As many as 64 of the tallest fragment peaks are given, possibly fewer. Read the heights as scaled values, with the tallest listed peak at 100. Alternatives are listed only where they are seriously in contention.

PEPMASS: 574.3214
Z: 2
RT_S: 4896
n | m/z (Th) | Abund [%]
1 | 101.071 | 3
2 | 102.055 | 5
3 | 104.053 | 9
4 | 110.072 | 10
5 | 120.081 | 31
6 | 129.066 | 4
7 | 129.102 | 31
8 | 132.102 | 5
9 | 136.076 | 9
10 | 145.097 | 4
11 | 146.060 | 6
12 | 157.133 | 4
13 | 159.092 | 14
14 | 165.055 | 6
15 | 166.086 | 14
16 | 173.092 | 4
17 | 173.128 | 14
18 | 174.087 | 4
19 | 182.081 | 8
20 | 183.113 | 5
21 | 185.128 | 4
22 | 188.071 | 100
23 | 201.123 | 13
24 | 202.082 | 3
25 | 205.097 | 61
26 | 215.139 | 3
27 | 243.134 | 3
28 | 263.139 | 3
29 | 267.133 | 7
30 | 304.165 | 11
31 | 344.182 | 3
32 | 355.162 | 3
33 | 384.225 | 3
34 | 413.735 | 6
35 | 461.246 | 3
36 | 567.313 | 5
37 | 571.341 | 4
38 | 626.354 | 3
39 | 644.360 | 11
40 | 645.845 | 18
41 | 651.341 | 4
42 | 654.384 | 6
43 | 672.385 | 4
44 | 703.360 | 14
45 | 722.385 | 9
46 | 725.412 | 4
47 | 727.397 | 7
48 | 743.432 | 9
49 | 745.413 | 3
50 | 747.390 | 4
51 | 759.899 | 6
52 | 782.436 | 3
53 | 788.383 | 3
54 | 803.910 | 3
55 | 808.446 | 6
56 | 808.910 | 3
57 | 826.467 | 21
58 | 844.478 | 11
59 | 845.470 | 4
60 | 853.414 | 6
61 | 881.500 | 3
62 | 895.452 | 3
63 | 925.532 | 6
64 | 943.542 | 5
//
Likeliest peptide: ATKTLEVTVW [secure, 99%]
Modifications: none
Formula: C53H86N12O16
Calculated mass: 1146.6285 Da
Explained intensity: 30%
Backbone bonds with an ion: 5 of 9
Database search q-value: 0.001
Species: Homo sapiens
Order not shown by the fragments: A1-T2, K3-E6
Fragment assignments: immonium E 102.055, a2+ 145.097, immonium W 159.092, b2+ 173.092, y1+ 205.097, y2+ 304.165, internal-TLE 344.182, b4-H2O+ 384.225, b8-H2O++ 413.735, b6-H2O+ 626.354, b6+ 644.360, b7-H2O+ 725.412, b7+ 743.432, b8-H2O+ 826.467, b8+ 844.478, b9-H2O+ 925.532, b9+ 943.542

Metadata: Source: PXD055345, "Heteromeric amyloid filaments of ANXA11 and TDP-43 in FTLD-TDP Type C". Sample from Homo sapiens. Proteins were cut into peptides with chymotrypsin. Fragmentation was carried out by HCD, with Q Exactive Plus as the instrument.